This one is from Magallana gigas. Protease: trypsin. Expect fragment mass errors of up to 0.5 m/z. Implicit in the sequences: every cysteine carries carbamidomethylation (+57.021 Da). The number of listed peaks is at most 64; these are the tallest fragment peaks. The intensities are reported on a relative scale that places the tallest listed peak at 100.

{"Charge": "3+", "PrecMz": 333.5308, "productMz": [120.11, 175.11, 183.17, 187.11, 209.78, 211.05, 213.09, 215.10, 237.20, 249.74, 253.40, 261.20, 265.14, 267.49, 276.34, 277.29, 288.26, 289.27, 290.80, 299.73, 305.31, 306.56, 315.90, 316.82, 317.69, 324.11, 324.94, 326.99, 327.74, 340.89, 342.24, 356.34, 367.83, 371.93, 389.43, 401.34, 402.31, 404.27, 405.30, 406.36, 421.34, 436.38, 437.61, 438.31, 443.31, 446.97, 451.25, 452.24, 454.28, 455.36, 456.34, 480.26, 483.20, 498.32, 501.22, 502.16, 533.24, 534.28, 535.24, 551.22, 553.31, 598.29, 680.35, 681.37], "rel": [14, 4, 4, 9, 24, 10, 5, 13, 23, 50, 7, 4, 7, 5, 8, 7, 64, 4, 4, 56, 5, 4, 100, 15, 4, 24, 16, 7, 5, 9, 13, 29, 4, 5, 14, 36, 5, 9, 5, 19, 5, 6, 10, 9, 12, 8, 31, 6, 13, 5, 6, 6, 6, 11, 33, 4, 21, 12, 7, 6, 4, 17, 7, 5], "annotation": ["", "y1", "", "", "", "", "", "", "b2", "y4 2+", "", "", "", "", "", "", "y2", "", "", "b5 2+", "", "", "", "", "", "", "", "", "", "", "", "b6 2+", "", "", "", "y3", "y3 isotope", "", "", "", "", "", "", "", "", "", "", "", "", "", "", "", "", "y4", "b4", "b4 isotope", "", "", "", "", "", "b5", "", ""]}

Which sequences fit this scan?
VHTYPLIR (secure)

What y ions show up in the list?
y1, y2, y3 and y4.

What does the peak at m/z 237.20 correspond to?
m/z 237.20 is b2: the first 2 residues (VH), charge 1+.

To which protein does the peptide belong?
Dynein axonemal light chain 4 (A0A8W8NA75), residues 118 to 125 (other genes whose proteins hold it: 1).